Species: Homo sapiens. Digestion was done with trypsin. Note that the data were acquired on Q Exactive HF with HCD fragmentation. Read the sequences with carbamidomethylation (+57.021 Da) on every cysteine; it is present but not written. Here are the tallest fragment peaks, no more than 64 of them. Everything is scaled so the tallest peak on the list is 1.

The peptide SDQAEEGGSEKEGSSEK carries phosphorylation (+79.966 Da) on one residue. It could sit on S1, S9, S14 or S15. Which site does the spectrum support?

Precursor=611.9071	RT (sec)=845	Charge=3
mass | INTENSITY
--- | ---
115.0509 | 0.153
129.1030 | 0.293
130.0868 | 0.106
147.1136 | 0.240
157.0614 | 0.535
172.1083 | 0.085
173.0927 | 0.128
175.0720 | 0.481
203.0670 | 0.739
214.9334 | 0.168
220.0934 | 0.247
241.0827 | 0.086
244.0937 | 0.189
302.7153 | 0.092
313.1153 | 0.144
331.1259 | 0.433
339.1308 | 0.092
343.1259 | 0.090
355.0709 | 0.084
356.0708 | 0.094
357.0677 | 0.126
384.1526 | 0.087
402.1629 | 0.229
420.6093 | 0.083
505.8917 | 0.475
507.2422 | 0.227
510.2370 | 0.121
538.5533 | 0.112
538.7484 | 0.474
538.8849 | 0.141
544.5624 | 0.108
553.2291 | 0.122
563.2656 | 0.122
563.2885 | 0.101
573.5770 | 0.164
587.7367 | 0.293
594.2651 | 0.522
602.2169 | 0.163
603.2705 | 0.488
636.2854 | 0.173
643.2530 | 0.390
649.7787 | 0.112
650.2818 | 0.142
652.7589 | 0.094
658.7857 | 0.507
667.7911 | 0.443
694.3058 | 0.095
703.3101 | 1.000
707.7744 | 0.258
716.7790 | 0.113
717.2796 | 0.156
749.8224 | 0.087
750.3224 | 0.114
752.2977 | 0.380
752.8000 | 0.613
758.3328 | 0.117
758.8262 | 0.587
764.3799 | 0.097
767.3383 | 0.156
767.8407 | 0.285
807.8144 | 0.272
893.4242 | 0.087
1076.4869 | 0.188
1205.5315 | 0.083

The modification sits at S9, so the peptide is SDQAEEGGS[Phospho]EKEGSSEK. Supporting ion data: y5+ at 507.2422, y6+ at 636.2854 and y7+ at 764.3799. Fit: S9, not S14. The site that agrees with y5+ at 507.2422, y6+ at 636.2854 and y7+ at 764.3799 is S9 and not S15. A modification at S9 accounts for b2+ at 203.0670, b3+ at 331.1259 and y14++ at 752.2977, whereas one at S1 does not.

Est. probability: 99%
Peak identities: 147.1136: y1+, 507.2422: y5+, 636.2854: y6+, 764.3799: y7+, 893.4242: y8+, 587.7367: y11++, 716.7790: y13++, 752.2977: y14++, 203.0670: b2+, 331.1259: b3+, 402.1629: b4+, 129.1030: y1-H2O+, 130.0868: y1-NH3+, 173.0927: y3-H2O++, 510.2370: y10-H3PO4++, 1076.4869: y11-H3PO4+, 538.7484: y11-H3PO4++, 1205.5315: y12-H3PO4+, 603.2705: y12-H3PO4++, 643.2530: y12-H2O++, 667.7911: y13-H3PO4++, 707.7744: y13-H2O++, 703.3101: y14-H3PO4++, 767.3383: y15-H3PO4++, 807.8144: y15-NH3++, 313.1153: b3-H2O+, 384.1526: b4-H2O+, 175.0720: a2+, 115.0509: internal GG, 244.0937: internal DQ, 717.2796: y13++ M+1, 752.8000: y14++ M+1, 767.8407: y15-H3PO4++ M+1